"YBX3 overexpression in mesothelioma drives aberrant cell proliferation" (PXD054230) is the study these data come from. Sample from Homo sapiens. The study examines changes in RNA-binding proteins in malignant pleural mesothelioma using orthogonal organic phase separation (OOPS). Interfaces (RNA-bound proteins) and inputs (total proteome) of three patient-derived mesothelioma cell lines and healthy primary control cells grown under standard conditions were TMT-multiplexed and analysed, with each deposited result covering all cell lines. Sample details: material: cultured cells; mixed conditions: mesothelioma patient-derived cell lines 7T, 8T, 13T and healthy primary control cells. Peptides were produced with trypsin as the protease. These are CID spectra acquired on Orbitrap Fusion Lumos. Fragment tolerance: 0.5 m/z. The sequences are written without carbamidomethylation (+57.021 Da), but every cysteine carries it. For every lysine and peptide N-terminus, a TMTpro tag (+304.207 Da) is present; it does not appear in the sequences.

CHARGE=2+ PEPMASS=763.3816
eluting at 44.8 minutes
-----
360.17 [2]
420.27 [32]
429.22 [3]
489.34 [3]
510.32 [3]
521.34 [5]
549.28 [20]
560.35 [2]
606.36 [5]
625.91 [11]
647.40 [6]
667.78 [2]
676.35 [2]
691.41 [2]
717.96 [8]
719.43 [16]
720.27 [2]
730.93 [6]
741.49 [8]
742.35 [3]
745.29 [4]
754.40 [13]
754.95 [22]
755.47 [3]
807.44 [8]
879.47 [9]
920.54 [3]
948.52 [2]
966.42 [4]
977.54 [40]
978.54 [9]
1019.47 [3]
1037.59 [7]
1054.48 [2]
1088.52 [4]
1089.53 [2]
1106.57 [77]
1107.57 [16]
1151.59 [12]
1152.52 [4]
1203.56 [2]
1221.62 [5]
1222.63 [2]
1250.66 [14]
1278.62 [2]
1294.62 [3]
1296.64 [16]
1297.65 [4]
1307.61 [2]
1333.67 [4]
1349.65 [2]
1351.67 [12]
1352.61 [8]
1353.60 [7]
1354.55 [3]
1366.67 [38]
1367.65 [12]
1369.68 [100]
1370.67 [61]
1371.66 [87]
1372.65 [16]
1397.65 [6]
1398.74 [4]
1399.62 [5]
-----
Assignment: DEGLCSANVTR
Reliability: 0.99
Lower-ranked matches: n/a
Chemical formula: C55[13C]7H105N17[15N]2O23S
Error: -2.7 ppm
Explained intensity: 43%
Bonds covered: 10 of 10
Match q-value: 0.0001
Taxon: Homo sapiens
Assignments:
| m/z | ion |
|---|---|
| 420.27 | b1 |
| 489.34 | y4 |
| 521.34 | a2 |
| 549.28 | b2 |
| 560.35 | y5 |
| 606.36 | b3 |
| 647.40 | y6 |
| 691.41 | a4 |
| 719.43 | b4 |
| 720.27 | b4 M+1 |
| 754.40 | prec-H2O^2 |
| 807.44 | y7 |
| 879.47 | b5 |
| 920.54 | y8 |
| 948.52 | b6-H2O |
| 966.42 | b6 |
| 977.54 | y9 |
| 978.54 | y9 M+1 |
| 1019.47 | b7-H2O |
| 1037.59 | b7 |
| 1088.52 | y10-H2O |
| 1106.57 | y10 |
| 1107.57 | y10 M+1 |
| 1151.59 | b8 |
| 1152.52 | b8 M+1 |
| 1250.66 | b9 |
| 1333.67 | b10-H2O |
| 1351.67 | b10 |
| 1352.61 | b10 M+1 |